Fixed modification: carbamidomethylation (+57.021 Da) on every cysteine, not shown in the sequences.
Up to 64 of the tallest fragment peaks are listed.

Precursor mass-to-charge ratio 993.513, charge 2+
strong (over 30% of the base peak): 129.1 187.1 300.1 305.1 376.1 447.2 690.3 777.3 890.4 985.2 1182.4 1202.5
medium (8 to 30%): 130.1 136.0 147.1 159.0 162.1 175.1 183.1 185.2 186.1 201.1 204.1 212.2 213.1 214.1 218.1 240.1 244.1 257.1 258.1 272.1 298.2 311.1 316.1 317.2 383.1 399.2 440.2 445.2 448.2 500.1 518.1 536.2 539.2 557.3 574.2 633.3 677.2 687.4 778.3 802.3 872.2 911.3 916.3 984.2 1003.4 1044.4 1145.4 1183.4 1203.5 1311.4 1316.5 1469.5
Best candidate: DAIVTGLNGTQNDLEQVAK
Chance of being right: 0.99
PTMs: none
Elemental formula: C83H140N24O32
Calculated monoisotopic mass: 1985.0065 Da
Taxon: Exaiptasia diaphana
Precursor neutral mass: 1985.011 Da
Ions assigned: b3 at 300.1 | y1-18 at 129.1 | y11 at 1202.5 | b2 at 187.1 | y2-17 at 201.1 | y2 at 218.1 | y8 at 916.3 | y6 at 687.4 | y4 at 445.2 | a2 at 159.0 | y12 at 1316.5 | b6 at 557.3 | b4 at 399.2 | a3 at 272.1 | y1 at 147.1 | y9 at 1044.4 | y11 13C at 1203.5 | y5 at 574.2 | y10 at 1145.4 | y7 at 802.3 | y3 at 317.2 | b6-18 at 539.2 | b5 at 500.1

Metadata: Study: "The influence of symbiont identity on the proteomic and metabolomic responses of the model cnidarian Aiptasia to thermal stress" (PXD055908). The sample analysed here came from Exaiptasia diaphana. The sample: material: host tissue fraction (symbionts removed). Protease: trypsin. Peptides were fragmented with HCD and the spectra were recorded on Orbitrap Fusion Lumos. Fragment m/z values are accurate only to about 0.5.